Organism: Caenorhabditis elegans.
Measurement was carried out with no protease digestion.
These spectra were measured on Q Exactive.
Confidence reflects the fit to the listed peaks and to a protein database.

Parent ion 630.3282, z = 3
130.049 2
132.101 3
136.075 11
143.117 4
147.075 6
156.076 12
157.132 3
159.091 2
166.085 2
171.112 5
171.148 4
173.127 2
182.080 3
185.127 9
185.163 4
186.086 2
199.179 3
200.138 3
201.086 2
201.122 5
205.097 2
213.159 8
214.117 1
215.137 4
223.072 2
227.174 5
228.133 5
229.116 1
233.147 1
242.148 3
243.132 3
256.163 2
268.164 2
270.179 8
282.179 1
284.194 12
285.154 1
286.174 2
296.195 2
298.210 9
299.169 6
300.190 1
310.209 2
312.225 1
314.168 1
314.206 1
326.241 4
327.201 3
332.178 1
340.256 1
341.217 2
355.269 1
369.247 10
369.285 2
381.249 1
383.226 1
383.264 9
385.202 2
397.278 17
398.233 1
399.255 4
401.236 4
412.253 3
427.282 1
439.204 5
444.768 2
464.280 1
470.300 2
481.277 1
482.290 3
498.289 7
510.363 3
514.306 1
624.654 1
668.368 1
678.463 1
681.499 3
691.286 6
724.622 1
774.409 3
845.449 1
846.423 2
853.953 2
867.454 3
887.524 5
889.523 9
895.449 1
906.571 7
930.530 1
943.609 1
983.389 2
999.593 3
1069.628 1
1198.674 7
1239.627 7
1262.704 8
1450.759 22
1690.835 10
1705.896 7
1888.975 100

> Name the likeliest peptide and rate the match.
* VVLRPLVEYEHDPWH [secure, 99%]

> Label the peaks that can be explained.
  136.08 immonium Y
  156.08 y1
  159.09 immonium W
  171.15 a2
  310.21 PLV internal
  312.23 b3
  439.20 y3
  624.65 prec-NH3 3+
  668.37 b11 2+
  678.46 b6
  691.29 y5
  774.41 b13 2+
  867.45 b14 2+
  895.45 y14 2+
  906.57 b8
  983.39 y7
  1069.63 b9
  1198.67 b10
  1450.76 b12
  1690.84 y13

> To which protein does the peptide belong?
Neuropeptide-Like Protein (CELE_K10C9.1, O61891), residues 63 to 77.

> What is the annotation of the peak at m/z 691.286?
The annotation at m/z 691.286 is y5, which stands for the last 5 residues (HDPWH), charge 1+.